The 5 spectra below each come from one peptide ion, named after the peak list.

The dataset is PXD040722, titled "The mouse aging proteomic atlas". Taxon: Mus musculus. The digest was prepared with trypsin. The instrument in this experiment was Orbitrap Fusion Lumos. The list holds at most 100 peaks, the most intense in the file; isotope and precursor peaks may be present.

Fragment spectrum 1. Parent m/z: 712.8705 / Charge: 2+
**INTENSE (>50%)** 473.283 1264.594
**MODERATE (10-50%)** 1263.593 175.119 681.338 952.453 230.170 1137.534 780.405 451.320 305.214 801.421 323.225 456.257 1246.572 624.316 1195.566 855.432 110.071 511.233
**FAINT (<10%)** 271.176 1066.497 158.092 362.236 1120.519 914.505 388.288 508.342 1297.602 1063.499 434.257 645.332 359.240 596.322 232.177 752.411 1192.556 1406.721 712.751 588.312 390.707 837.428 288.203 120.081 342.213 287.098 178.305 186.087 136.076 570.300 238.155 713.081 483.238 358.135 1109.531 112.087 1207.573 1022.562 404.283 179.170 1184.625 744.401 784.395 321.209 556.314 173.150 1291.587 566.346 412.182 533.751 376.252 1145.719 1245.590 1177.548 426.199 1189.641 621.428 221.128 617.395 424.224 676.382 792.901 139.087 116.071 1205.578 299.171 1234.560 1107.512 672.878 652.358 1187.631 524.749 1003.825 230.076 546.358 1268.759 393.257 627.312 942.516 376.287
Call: [+304.2071]-GC[+45.9877]LGVGDNALR (0.90)
Protein: F-box/LRR-repeat protein 20 (Fbxl20, Q9CZV8); Residues: 100-110
Fragment assignments: 473.283 y4; 175.119 y1; 681.338 b4; 952.453 b7; 1137.534 b9; 780.405 b5; 305.214 whole tag; 801.421 y8; 456.257 y4-NH3; 624.316 b3; 511.233 b2; 271.176 y2-NH3; 1066.497 b8; 158.092 y1-NH3; 362.236 b1; 914.505 y9; 1063.499 y10; 645.332 y6; 359.240 y3; 596.322 a3; 752.411 a5; 588.312 y5; 837.428 b6; 288.203 y2; 342.213 y3-NH3; 287.098 internal-GDN; 186.087 internal-NA; 570.300 y5-H2O; 483.238 a2; 358.135 internal-GDNA; 112.087 Imm-R-NH3; 744.401 y7; 784.395 y8-NH3; 299.171 internal-NAL; 230.076 internal-DN

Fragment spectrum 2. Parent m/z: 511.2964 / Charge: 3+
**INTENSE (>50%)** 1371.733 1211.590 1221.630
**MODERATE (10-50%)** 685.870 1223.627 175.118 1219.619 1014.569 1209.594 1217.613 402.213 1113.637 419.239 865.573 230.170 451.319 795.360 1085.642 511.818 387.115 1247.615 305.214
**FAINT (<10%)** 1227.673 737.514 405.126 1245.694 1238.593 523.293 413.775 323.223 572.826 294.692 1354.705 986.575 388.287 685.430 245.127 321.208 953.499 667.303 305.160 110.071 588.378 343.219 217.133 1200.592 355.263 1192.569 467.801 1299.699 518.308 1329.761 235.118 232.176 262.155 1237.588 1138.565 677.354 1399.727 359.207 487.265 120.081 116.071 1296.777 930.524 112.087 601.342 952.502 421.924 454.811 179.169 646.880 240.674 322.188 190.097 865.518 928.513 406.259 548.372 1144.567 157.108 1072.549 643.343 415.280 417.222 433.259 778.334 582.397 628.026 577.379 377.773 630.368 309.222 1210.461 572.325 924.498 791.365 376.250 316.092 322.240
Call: [+304.2071]-K[+304.2071]QC[+45.9877]VPFR (0.90)
Fragment assignments: 175.118 y1; 1014.569 b3; 402.213 y3-NH3; 1113.637 b4; 419.239 y3; 865.573 b2; 795.360 y6; 1085.642 a4; 305.214 whole tag; 737.514 b1; 986.575 a3; 667.303 y5; 305.160 y2-NH3; 518.308 y4; 120.081 Imm-F; 112.087 Imm-R-NH3; 322.188 y2; 157.108 y1-H2O; 778.334 y6-NH3

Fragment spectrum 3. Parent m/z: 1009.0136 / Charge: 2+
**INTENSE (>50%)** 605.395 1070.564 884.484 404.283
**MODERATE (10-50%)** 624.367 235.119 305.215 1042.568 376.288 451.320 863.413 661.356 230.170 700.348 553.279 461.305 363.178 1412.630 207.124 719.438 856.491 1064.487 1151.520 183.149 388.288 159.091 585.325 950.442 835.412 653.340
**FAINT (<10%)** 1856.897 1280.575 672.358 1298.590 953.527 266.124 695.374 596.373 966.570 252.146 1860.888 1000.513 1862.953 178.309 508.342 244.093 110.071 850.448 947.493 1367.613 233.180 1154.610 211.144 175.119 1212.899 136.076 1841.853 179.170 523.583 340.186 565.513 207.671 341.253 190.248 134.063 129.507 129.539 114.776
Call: [+304.2071]-VC[+45.9877]FYSNSFNPGK[+304.2071] (0.90)
Protein: Protein-tyrosine kinase 2-beta (Ptk2b, Q9QVP9); Residues: 43-54
Fragment assignments: 605.395 y3; 404.283 b1; 305.215 whole tag; 376.288 a1; 451.320 y1; 863.413 b4; 700.348 b3; 553.279 b2; 1412.630 b9; 719.438 y4; 1064.487 b6; 1151.520 b7; 950.442 b5; 835.412 a4; 1280.575 b8-H2O; 672.358 a3; 1298.590 b8; 508.342 y2; 1154.610 y8; 136.076 Imm-Y

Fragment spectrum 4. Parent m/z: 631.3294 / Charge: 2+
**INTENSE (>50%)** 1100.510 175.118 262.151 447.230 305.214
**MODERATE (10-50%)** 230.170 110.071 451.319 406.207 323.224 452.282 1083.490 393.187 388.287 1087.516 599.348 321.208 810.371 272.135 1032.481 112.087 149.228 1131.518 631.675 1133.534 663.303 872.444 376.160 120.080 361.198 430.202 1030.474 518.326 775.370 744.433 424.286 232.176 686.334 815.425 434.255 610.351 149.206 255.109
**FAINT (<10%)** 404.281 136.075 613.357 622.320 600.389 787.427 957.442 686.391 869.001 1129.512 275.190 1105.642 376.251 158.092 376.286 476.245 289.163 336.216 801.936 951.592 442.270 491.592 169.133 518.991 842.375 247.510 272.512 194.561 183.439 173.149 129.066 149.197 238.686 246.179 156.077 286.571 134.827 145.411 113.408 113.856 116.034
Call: [TMTpro]-FFSEGTNR (0.99)
Modified residues: a TMTpro tag on the N-terminus; Mass error: +1.5 ppm; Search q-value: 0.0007; Protein: Apolipoprotein B-100 (Apob, E9Q414); Residues: 298-305; Order not fixed by the main ion series: S3-E4
Fragment assignments: 175.118 y1; 447.230 y4; 305.214 whole tag; 452.282 b1; 599.348 b2; 810.371 y7; 272.135 y2-NH3; 112.087 Imm-R-NH3; 663.303 y6; 872.444 b5; 120.080 Imm-F; 430.202 y4-NH3; 424.286 a1; 815.425 b4; 622.320 prec-H2O(2+); 787.427 a4; 158.092 y1-NH3; 289.163 y2

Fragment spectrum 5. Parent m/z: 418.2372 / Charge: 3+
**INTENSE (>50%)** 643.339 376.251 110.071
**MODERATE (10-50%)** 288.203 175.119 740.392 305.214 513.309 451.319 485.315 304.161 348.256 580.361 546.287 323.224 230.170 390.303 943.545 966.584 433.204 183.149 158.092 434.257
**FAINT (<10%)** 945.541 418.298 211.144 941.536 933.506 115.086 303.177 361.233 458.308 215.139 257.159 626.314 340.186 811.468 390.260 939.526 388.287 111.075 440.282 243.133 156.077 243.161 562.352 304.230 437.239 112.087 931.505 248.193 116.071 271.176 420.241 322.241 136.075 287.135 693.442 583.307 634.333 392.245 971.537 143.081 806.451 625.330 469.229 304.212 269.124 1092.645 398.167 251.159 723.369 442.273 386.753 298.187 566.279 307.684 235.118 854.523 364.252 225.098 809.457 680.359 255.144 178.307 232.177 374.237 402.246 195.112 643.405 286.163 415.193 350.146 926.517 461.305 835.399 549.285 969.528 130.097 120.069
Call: [TMTpro]-AHPPLEER (0.99)
Modified residues: a TMTpro tag on the N-terminus; Mass error: +0.1 ppm; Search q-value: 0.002; Protein: Protein N-terminal asparagine amidohydrolase (Ntan1, Q64311); Residues: 22-29; Order not fixed by the main ion series: none
Fragment assignments: 643.339 y5; 376.251 b1; 110.071 Imm-H; 175.119 y1; 740.392 y6; 305.214 whole tag; 513.309 b2; 485.315 a2; 304.161 y2; 348.256 a1; 546.287 y4; 433.204 y3; 183.149 internal-PL-CO; 158.092 y1-NH3; 211.144 internal-PL; 215.139 internal-LE-CO; 257.159 b2(2+); 626.314 y5-NH3; 340.186 internal-PLE; 111.075 Imm-H M+1; 243.133 internal-LE; 437.239 internal-PPLE; 112.087 Imm-R-NH3; 287.135 y2-NH3; 625.330 y5-H2O; 469.229 internal-PLEE; 723.369 y6-NH3; 566.279 internal-PPLEE; 235.118 internal-HP; 195.112 internal-PP; 415.193 y3-H2O